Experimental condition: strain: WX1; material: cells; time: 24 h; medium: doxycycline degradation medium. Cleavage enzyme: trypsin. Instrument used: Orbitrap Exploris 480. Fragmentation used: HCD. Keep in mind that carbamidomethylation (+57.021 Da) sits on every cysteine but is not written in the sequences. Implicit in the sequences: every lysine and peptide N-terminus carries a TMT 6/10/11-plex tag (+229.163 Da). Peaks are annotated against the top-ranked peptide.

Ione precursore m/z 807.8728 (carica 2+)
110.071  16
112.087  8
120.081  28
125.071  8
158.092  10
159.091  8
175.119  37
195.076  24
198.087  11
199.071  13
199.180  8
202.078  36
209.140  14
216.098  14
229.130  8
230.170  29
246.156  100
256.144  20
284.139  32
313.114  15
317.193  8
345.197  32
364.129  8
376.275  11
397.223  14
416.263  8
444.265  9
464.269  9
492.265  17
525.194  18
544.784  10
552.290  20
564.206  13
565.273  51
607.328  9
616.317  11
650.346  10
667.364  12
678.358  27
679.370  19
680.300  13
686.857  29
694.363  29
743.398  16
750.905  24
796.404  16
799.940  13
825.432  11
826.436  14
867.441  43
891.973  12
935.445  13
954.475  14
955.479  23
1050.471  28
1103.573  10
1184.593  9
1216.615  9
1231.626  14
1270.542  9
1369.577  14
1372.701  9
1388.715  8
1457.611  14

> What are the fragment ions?
175.119 (y1), 246.156 (y2), 565.273 (y5), 680.300 (y6), 1270.542 (y10), 345.197 (b1), 492.265 (b2), 935.445 (b5), 1050.471 (b6), 1369.577 (b9), 158.092 (y1-NH3), 229.130 (y2-NH3), 464.269 (a2), 650.346 (a3), 112.087 (imm. R-NH3), 120.081 (imm. F), 159.091 (imm. W), 230.170 (tag ion)

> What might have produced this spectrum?
DFWEQN[+0.9840]GFDAR 0.99

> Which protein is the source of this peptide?
Glycosyl transferase family 2 (AOB46_13225, A0A0N0ZW80, Chryseobacterium indologenes), residues 179 to 189 (not unique: other genes encoding it, 1).

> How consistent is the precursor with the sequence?
Computed m/z 807.8729, giving -0.2 ppm error.